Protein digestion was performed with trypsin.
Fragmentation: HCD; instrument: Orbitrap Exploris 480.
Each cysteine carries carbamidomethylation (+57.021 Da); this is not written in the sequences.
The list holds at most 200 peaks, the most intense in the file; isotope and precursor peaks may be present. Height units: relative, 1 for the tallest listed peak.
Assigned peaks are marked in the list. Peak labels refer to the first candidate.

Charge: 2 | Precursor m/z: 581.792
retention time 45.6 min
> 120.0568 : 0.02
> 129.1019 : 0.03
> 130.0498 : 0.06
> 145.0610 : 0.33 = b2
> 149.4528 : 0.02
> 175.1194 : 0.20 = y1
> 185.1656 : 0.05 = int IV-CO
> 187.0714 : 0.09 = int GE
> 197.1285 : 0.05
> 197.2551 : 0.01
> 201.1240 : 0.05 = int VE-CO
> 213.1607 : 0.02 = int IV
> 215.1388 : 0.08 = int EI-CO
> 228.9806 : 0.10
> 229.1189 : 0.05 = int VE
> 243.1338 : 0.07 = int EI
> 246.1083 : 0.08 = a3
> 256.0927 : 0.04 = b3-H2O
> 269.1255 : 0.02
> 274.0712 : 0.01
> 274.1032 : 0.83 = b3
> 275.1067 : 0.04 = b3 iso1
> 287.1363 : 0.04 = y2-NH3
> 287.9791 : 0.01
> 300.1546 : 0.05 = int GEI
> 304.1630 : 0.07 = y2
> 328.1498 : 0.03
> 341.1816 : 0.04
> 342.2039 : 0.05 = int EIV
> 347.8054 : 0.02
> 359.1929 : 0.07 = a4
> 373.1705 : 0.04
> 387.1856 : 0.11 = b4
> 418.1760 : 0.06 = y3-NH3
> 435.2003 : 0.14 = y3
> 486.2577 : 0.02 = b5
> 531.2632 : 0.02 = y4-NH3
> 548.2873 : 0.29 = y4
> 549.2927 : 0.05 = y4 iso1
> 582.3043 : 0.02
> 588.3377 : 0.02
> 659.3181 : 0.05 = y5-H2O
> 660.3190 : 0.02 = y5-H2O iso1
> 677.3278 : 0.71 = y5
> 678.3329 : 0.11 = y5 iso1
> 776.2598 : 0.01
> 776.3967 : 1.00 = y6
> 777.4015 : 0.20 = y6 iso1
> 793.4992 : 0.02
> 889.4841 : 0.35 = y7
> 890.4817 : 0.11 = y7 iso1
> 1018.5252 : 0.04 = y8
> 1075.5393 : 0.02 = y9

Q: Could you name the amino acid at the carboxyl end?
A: Arginine, symbol R.

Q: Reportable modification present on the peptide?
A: No, there is none to report.

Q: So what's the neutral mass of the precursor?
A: 1161.569 Da, which is the difference m/z − 1.00728 multiplied by 2.

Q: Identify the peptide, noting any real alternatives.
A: SGEIVEIMER
Reliability: 0.99